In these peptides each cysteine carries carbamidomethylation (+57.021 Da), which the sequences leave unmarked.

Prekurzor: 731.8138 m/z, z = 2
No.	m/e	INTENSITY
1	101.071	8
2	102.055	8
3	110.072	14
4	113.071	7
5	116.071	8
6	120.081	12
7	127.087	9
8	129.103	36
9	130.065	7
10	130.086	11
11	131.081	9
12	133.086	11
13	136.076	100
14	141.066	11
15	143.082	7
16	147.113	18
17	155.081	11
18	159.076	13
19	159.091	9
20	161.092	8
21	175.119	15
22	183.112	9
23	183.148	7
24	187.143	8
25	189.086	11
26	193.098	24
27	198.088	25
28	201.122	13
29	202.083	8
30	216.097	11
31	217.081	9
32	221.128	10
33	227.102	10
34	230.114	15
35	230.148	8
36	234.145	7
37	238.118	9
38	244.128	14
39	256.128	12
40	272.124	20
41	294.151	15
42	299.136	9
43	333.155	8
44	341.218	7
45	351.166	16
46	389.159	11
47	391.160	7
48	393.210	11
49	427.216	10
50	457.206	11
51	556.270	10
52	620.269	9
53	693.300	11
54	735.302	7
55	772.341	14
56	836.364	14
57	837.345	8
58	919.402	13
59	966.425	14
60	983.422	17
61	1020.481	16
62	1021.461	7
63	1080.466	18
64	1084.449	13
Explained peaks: Y immonium 136.076 | y1-H2O 129.103 | b3-H2O 198.088 | y1 147.113 | y7 983.422 | y2 294.151 | y6 836.364 | b2 159.076 | y8 1084.449 | F immonium 120.081 | y3-CH4SO 393.210 | b3 216.097 | y1-NH3 130.086 | y3 457.206 | b2-H2O 141.066 | a2 131.081 | y4 620.269 | y2-CH4SO 230.148 | y5 735.302
Rank 1: ASGYTFTDYYM(ox)K
Posterior probability: 99%
Next best: n/a
Chemical formula: C67H91N13O22S
Error: +0.6 ppm
Cleavages seen: 10 of 11
Observed mass: 1461.613 Da
Order not fixed by the main ion series: A1-S2

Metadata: Protease for the digest: trypsin. Setup: Q Exactive HF, HCD.